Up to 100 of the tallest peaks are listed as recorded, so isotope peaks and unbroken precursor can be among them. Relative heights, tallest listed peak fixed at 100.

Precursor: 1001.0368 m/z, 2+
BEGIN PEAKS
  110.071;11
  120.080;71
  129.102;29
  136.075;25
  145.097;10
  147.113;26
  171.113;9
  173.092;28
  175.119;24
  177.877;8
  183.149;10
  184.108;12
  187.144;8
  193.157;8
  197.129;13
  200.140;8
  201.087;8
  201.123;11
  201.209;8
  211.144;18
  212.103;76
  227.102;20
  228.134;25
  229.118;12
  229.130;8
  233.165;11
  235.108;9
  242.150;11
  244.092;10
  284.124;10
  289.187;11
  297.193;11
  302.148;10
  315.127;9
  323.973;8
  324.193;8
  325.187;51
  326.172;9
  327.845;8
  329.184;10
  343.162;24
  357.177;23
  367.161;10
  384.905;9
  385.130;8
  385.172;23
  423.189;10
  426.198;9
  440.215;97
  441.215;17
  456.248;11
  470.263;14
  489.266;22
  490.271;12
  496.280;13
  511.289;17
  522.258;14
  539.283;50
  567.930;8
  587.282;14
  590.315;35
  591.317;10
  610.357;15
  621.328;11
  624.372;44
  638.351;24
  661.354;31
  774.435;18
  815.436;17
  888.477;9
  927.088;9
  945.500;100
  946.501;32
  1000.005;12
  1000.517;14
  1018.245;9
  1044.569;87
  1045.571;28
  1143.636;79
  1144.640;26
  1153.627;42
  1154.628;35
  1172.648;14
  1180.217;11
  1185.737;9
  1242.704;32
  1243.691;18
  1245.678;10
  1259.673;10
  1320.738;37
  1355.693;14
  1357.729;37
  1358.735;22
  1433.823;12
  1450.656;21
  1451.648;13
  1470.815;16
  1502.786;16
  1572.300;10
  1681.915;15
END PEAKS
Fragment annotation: 147.113 [y1] | 289.187 [y3] | 489.266 [y5] | 590.315 [y6] | 661.354 [y7] | 774.435 [y8] | 888.477 [y9] | 945.500 [y10] | 1044.569 [y11] | 1143.636 [y12] | 1242.704 [y13] | 1357.729 [y14] | 1470.815 [y15] | 1681.915 [y17] | 173.092 [b2] | 129.102 [y1-H2O] | 200.140 [y2-H2O] | 201.123 [y2-NH3] | 302.148 [b3-H2O] | 145.097 [a2] | 325.187 [int PNL] | 343.162 [int NLD] | 440.215 [int PNLD] | 539.283 [int PNLDV] | 638.351 [int PNLDVV] | 120.080 [F immonium] | 441.215 [int PNLD iso1] | 490.271 [y5 iso1] | 591.317 [y6 iso1] | 946.501 [y10 iso1] | 1045.571 [y11 iso1] | 1144.640 [y12 iso1] | 1358.735 [y14 iso1]
Possible identities:
1) TAFPNLDVVVGNIATGE[Methyl]AAK - 90%
Modified residues: methylation on E17 | Formula: C89H145N23O29 | Calculated mass: 2000.0579 Da | Mass error: +0.6 ppm | Share of listed intensity explained: 52% | Backbone bonds with an ion: 15 of 19 | From protein: Inosine-5'-monophosphate dehydrogenase (guaB, A0A0S3ULB8) | Location: 280-299 | Taxon: Prevotella intermedia | Observed mass: 2000.059 Da | Residues the ladder does not order: T1-A2, P4-N5, G16-E17

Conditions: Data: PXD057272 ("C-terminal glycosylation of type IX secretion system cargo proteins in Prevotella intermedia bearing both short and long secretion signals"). Derived from Prevotella intermedia ATCC 25611 = DSM 20706. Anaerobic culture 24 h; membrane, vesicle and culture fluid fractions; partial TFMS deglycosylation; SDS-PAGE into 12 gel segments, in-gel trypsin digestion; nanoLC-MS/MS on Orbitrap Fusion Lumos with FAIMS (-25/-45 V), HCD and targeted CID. Sample details: strain: ATCC 25611; medium: brain-heart infusion and tryptic soy broth with hemin, vitamin K and cysteine; time: 24 h growth. enzyme=trypsin. Mass spectrometer: Orbitrap Fusion Lumos.